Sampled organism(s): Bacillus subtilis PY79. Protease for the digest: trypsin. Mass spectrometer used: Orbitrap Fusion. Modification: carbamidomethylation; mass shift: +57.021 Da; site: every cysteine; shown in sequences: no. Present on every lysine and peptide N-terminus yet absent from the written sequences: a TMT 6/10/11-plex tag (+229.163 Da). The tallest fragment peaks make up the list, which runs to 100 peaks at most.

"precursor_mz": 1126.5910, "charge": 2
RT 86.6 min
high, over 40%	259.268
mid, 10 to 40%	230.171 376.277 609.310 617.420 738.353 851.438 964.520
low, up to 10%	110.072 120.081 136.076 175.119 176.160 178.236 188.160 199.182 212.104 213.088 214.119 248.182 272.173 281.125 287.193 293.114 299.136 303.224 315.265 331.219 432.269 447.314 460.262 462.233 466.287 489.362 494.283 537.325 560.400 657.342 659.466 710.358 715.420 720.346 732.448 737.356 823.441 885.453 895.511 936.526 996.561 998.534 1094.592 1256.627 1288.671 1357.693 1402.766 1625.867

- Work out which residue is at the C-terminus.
  K, lysine.

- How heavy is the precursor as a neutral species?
  Multiplying (m/z − 1.00728) by 2 gives a neutral mass of 2251.167 Da.

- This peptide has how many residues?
  Length: 15 residues.

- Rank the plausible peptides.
  TYDEILYETYN[Deamidated]GIAK
ID confidence: 0.99
Runners-up: none

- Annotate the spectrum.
  136.076 imm(Y) | 230.171 tag ion | 293.114 int(YE) | 303.224 a1+ | 331.219 b1+ | 376.277 y1+ | 447.314 y2+ | 466.287 a2+ | 494.283 b2+ | 560.400 y3+ | 609.310 b3+ | 617.420 y4+ | 710.358 a4+ | 715.420 y5-NH3+ | 720.346 b4-H2O+ | 732.448 y5+ | 738.353 b4+ | 823.441 a5+ | 851.438 b5+ | 895.511 y6+ | 936.526 a6+ | 964.520 b6+ | 996.561 y7+ | 1256.627 b8+ | 1288.671 y9+ | 1625.867 y12-H2O+